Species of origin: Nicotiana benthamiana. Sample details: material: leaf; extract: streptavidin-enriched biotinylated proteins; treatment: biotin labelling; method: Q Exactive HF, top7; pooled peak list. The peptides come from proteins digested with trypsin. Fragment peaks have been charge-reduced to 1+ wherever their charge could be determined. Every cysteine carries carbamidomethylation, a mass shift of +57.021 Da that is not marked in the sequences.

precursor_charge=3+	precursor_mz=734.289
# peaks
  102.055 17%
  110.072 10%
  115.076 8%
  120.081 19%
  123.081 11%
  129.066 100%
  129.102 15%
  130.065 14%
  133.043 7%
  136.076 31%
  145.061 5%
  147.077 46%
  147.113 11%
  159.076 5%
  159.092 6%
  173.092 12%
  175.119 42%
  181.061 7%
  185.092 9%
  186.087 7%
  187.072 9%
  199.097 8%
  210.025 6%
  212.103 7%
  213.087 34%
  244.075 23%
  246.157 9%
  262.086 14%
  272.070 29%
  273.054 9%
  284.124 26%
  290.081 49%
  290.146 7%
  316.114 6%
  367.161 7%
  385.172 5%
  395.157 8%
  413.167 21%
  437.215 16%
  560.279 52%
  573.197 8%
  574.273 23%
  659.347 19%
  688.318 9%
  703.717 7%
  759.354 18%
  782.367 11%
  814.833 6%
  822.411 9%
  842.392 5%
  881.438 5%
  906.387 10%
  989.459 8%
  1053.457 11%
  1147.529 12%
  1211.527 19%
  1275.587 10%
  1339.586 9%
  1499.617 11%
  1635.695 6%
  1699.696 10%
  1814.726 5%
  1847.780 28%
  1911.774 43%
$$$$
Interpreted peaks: 175.119 = y1; 290.146 = y2; 437.215 = y3; 574.273 = y4; 688.318 = y5; 759.354 = y6; 906.387 = y7; 1053.457 = y8; 1211.527 = y10; 1339.586 = y12; 1499.617 = y13; 814.833 = y14++; 1699.696 = y15; 1814.726 = y16; 1911.774 = y17; 290.081 = b2; 573.197 = b5; 842.392 = y7-CH4SO; 989.459 = y8-CH4SO; 1147.529 = y10-CH4SO; 1275.587 = y12-CH4SO; 1635.695 = y15-CH4SO; 1847.780 = y17-CH4SO; 272.070 = b2-H2O; 102.055 = a1; 262.086 = a2; 186.087 = int. GAG; 284.124 = int. PN[+0.9840]A; 316.114 = int. N[+0.9840]AE; 413.167 = int. PN[+0.9840]AE; 110.072 = immonium H; 120.081 = immonium F; 133.043 = immonium C(cam)
Peptide call: ECPN[+0.9840]AECGAGTFM[+15.9949]ANHFDR
Reliability: high
Share of listed intensity explained: 51%
Bond coverage: 15 of 18
Precursor neutral mass: 2199.845 Da